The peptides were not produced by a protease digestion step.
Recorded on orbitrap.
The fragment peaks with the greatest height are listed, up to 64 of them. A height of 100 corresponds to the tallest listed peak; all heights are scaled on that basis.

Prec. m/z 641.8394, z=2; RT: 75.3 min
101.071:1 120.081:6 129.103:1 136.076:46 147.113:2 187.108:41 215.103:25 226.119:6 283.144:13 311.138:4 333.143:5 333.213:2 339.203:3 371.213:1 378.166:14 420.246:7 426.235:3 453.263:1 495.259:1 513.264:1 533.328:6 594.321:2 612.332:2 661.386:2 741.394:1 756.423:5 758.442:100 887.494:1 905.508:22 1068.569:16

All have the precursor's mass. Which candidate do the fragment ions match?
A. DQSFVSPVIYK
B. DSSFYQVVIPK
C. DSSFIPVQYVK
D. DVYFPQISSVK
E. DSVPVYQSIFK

Answer: D (DVYFPQISSVK). Matched b and y ions: 1 for A, 1 for B, 1 for C, 11 for D and 1 for E.

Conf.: near certain
Ion assignments: 101.07: Imm-Q, 120.08: Imm-F, 129.10: y1-H2O, 136.08: Imm-Y, 147.11: y1, 187.11: a2, 215.10: b2, 226.12: PQ internal, 283.14: YF-CO internal, 311.14: YF internal, 333.21: y3, 339.20: PQI internal, 371.21: y7-NH3(2+), 378.17: b3, 420.25: y4, 426.24: PQIS internal, 453.26: y8(2+), 513.26: PQISS internal, 533.33: y5, 612.33: PQISSV internal, 661.39: y6, 758.44: y7, 887.49: y8-H2O, 905.51: y8, 1068.57: y9